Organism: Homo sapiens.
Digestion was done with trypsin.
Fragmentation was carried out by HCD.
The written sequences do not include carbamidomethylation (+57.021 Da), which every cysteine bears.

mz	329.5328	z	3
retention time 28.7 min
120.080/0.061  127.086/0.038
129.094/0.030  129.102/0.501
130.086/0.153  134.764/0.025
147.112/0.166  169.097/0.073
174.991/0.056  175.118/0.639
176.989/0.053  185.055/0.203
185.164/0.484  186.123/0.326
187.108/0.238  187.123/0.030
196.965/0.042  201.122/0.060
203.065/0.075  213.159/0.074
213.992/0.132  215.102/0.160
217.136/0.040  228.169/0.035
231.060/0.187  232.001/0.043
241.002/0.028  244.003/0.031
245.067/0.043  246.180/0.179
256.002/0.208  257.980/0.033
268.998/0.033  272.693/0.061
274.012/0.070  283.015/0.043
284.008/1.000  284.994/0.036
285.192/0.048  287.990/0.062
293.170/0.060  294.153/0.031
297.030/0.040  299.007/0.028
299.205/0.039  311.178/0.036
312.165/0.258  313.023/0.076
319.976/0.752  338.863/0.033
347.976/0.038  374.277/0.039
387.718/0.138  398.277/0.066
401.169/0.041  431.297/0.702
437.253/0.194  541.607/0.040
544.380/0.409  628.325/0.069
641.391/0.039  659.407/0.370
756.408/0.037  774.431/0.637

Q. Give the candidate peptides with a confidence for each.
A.
* LVDDLGKVK - 0.99

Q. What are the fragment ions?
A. {"y1-18": 129.102, "y1-17": 130.086, "y1": 147.112, "a2": 185.164, "b2": 213.159, "y2-18": 228.169, "y2": 246.180, "y5^2+": 272.693, "internal GKV": 285.192, "internal LGK": 299.205, "y3": 374.277, "y7^2+": 387.718, "internal LGKV": 398.277, "y4": 431.297, "y8^2+": 437.253, "y5": 544.380, "y6-18": 641.391, "y6": 659.407, "y7": 774.431}

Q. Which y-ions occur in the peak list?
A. y1, y2, y3, y4, y5, y6, y7 and y8.

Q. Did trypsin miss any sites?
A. n = 1; after K7.